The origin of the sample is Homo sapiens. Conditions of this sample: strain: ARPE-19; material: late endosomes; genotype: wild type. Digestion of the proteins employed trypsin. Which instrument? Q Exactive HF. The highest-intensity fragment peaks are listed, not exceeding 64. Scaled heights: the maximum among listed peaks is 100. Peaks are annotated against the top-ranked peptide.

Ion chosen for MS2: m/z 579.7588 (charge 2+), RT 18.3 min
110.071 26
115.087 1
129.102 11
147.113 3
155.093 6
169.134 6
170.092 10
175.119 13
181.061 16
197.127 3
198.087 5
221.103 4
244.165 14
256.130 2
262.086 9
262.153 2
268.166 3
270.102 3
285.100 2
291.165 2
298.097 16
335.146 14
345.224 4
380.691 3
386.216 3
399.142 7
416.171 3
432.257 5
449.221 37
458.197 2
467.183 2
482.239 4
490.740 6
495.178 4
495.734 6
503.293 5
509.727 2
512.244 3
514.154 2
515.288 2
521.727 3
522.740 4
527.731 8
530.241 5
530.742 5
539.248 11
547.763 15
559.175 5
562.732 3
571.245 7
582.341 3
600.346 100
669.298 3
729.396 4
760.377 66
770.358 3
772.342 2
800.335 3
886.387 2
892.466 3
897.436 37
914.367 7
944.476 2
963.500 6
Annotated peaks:
immonium H: 110.071
y1: 175.119
b2-CH4SO: 198.087
int. PAS: 256.130
b2: 262.086
int. HC(+57.02)-CO: 270.102
int. M(+15.99)H: 285.100
int. HC(+57.02): 298.097
b3-CH4SO: 335.146
y3: 345.224
y7^2: 380.691
b3: 399.142
y4: 432.257
y8^2: 449.221
y9-CH4SO^2: 490.740
b4-CH4SO: 495.178
y5: 503.293
y9^2: 522.740
precursor-CH4SO^2: 547.763
b4: 559.175
precursor-NH3^2: 571.245
y6-H2O: 582.341
y6: 600.346
y7: 760.377
y8: 897.436
Candidates, best first:
  NM(+15.99)HC(+57.02)PASGIR - 0.99
Formula: C45H75N17O15S2
Calculated mass: 1157.5070 Da
Bonds covered: 8 of 9
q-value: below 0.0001
Protein match: SPRY domain-containing protein 7 (SPRYD7, Q5W111)
Location: 147-156